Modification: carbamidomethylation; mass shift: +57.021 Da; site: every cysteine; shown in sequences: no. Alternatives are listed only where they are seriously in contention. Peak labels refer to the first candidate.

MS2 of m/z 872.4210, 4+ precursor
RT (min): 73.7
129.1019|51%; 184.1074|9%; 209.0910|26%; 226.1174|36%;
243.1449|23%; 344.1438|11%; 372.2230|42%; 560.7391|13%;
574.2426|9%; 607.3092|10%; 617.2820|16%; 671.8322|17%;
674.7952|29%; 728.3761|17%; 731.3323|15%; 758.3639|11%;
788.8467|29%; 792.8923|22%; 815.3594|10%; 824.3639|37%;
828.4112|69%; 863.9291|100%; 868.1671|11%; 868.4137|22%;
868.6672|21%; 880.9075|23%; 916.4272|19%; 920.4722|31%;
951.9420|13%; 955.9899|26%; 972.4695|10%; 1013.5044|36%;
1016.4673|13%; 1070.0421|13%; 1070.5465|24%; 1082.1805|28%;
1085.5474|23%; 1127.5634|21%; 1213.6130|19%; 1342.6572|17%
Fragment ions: 372.2230 y3 | 758.3639 y6 | 1085.5474 y10 | 1213.6130 y12 | 607.3092 y12²⁺ | 1342.6572 y13 | 671.8322 y13²⁺ | 728.3761 y14²⁺ | 792.8923 y15²⁺ | 828.4112 y16²⁺ | 863.9291 y17²⁺ | 920.4722 y18²⁺ | 955.9899 y19²⁺ | 1013.5044 y20²⁺ | 1070.0421 y21²⁺ | 1127.5634 y22²⁺ | 1082.1805 y31³⁺ | 243.1449 b2 | 574.2426 b5 | 560.7391 b10²⁺ | 617.2820 b11²⁺ | 674.7952 b12²⁺ | 731.3323 b13²⁺ | 788.8467 b14²⁺ | 824.3639 b15²⁺ | 880.9075 b16²⁺ | 916.4272 b17²⁺ | 951.9420 b18²⁺ | 1016.4673 b19²⁺ | 129.1019 y1-H2O | 226.1174 b2-NH3 | 815.3594 b15-H2O²⁺ | 868.1671 p-NH3⁴⁺ | 344.1438 int(DDI) | 868.4137 p-NH3⁴⁺ iso1 | 868.6672 p-NH3⁴⁺ iso2 | 1070.5465 y21²⁺ iso1
Likeliest peptide: NKSEDSTKDDIDLDALAAEIEGAGAAKEQEPQK - 99%
Elemental formula: C144H236N40O60
Cleavages seen: 17 of 32
From protein: Eukaryotic translation initiation factor 5B (EIF5B, O60841)
Protein's organism: Homo sapiens
Neutral mass: 3485.655 Da

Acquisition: Organism of origin: Homo sapiens. Sample conditions: extract: whole proteome; method: triplex SILAC (light/medium/heavy), basic reversed-phase fractionation, Q Exactive; silac mix: light lenalidomide 1 uM, medium lenalidomide 10 uM, heavy DMSO; fraction: 16. The protein sample was treated with trypsin for digestion. Fragmented by HCD.